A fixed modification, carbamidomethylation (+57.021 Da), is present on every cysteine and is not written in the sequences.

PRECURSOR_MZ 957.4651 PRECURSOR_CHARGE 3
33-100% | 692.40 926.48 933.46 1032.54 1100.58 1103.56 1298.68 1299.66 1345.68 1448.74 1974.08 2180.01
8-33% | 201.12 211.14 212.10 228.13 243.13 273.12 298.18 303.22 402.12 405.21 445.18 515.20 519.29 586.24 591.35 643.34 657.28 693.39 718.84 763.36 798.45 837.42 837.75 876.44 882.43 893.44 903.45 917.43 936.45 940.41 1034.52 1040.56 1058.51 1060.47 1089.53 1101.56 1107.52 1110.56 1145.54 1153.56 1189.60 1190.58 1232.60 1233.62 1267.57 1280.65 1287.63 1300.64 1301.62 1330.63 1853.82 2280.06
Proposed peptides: {"LPSPPVTPGM(+15.99)ECSGVIEAVGEEVTDRK": "85%"}
PTMs: oxidation on M10 | Formula: C121H200N32O44S2 | Error: -3.6 ppm | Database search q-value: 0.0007 | Protein match: Synaptic vesicle membrane protein VAT-1 homolog (vat1, Q8JFV8) | Protein positions: 125-151 | Measured neutral mass: 2869.373 Da | Order not shown by the fragments: L1-P2, P4-V6, P8-V15, E21-V23, T24-D25, R26-K27
Fragment assignments: 211.14 -> b2 | 228.13 -> int(AVG) | 298.18 -> b3 | 303.22 -> y2 | 519.29 -> y4 | 591.35 -> b6 | 692.40 -> b7 | 876.44 -> y7 | 933.46 -> y8 | 1032.54 -> y9 | 1103.56 -> y10 | 1232.60 -> y11 | 1330.63 -> y25 2+ | 1345.68 -> y12 | 2280.06 -> y21

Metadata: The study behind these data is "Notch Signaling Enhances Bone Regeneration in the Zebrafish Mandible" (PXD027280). The sample material stems from Danio rerio. Protease for the digest: trypsin. MS used: Q Exactive HF. Fragment peaks have been charge-reduced to 1+ wherever their charge could be determined.